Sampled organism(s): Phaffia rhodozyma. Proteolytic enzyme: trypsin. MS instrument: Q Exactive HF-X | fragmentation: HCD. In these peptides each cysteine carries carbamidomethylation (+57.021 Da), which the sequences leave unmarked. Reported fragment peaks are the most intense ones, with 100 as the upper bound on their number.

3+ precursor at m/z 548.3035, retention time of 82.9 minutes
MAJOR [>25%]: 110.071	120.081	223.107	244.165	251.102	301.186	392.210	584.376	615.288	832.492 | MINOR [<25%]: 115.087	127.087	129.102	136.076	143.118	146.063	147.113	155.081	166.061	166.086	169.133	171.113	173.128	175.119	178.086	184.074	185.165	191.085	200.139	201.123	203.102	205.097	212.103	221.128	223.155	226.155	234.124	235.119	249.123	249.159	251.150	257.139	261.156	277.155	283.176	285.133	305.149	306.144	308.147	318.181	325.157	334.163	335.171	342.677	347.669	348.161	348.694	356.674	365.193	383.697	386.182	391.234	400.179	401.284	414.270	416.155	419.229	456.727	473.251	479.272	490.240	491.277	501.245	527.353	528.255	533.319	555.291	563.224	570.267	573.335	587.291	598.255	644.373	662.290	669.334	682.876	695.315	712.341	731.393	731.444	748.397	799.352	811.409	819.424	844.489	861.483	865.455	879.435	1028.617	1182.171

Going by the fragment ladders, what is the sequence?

From precursor m/z 548.3035 and charge 3+, the neutral mass comes to 1641.889 Da.

The y-ion series, read from the C-terminus, with a start of 19.018 (water plus a proton):
y1 147.113: +128.095 = K
y2 244.165: +97.052 = P
y3 301.186: +57.021 = G
y4 414.270: +113.084 = L/I
y5 527.353: +113.083 = L/I
y6 584.376: +57.023 = G
y7 731.444: +147.068 = F
y8 832.492: +101.048 = T
y10 1028.617: +196.125 = possibly P + V
From the end of the y ladder to the whole peptide (MH+): 614.28 = an unresolved gap

b ladder, read from the N-terminal end, beginning with a proton (1.007):
b2 251.102: +250.095 = possibly S + Y
b4 501.245: +250.143 = possibly H + L/I
b5 615.288: +114.043 = N
b6 712.341: +97.053 = P
b7 811.409: +99.068 = V

Reading, N- to C-terminus: <gap 250.095><gap 250.143>NPVTFGLLGPK (unresolved stretches are given as masses). Leu and Ile weigh the same, so both are written L.

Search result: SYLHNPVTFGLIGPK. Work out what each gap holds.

250.095 = SY (calculated 250.095)
250.143 = LH (calculated 250.143)
Whole peptide: calculated 1641.888 Da, measured 1641.889.

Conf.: very high, 99%
Explained peaks:
832.492 y_8
223.107 a_2
615.288 b_5
301.186 y_3
584.376 y_6
120.081 immonium F
110.071 immonium H
251.102 b_2
244.165 y_2
136.076 immonium Y
251.150 int. LH
731.444 y_7
414.270 y_4
348.161 b_6-NH3++
365.193 int. LHN
221.128 int. TF-CO
712.341 b_6
249.159 int. YL-CO
277.155 int. YL
419.229 int. TFGL
306.144 int. TFG
308.147 b_5++
129.102 y_1-H2O
501.245 b_4
173.128 int. VT-CO
147.113 y_1
527.353 y_5
226.155 y_2-H2O
283.176 y_3-H2O
356.674 b_6++
587.291 a_5
1028.617 y_10
201.123 int. VT
249.123 int. TF
155.081 int. GP
811.409 b_7
318.181 int. FGL
223.155 int. LH-CO
127.087 int. GP-CO
598.255 b_5-NH3
205.097 int. FG
347.669 b_6-H2O++
473.251 a_4
456.727 b_8++
528.255 int. YLHN
143.118 int. GL-CO
212.103 int. NP
171.113 int. GL
695.315 b_6-NH3